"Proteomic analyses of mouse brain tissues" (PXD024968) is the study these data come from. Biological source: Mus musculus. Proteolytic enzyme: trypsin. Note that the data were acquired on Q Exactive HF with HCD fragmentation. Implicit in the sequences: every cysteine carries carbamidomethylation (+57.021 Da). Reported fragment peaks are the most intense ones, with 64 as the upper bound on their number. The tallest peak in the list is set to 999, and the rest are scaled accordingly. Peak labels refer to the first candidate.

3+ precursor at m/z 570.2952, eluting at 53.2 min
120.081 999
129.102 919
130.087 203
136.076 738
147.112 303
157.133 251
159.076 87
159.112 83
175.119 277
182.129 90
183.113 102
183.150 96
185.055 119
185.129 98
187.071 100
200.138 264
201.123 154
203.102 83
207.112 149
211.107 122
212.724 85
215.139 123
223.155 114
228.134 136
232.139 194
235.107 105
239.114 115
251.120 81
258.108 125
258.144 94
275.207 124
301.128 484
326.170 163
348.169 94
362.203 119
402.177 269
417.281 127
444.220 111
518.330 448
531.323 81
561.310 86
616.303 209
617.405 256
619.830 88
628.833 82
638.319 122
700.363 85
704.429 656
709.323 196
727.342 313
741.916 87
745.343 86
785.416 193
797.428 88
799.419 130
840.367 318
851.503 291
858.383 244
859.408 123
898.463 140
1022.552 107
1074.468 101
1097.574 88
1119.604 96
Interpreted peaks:
147.112: y(1) +K
275.207: y(2) +K
417.281: y(4) +AA
518.330: y(5) +T
617.405: y(6) +V
704.429: y(7) +S
851.503: y(8) +F
1097.574: y(10) +DM
301.128: b(2) +YH
402.177: b(3) +T
727.342: b(6) +PLD
858.383: b(7) +M
129.102: y(1)-H2O
130.087: y(1)-NH3
709.323: b(6)-H2O
840.367: b(7)-H2O
1074.468: b(9)-H2O
183.113: int. VT-H2O
200.138: int. AK
201.123: int. VT
207.112: int. FS-CO
235.107: int. FS
239.114: int. HT
326.170: int. PLD
120.081: imm(F)
136.076: imm(Y)
Peptide call: YHTPLDMFSVTAAKK
Estimated probability: 99%
Mods: none; Molecular formula: C78H121N19O22S; Monoisotopic mass: 1707.8654 Da; Cleavages seen: 11 of 14; Protein: Nebulin (Neb, A0A571BF58); Location: 1620-1634; Measured neutral mass: 1707.864 Da; Stretches of unproven order: Y1-H2, P4-L5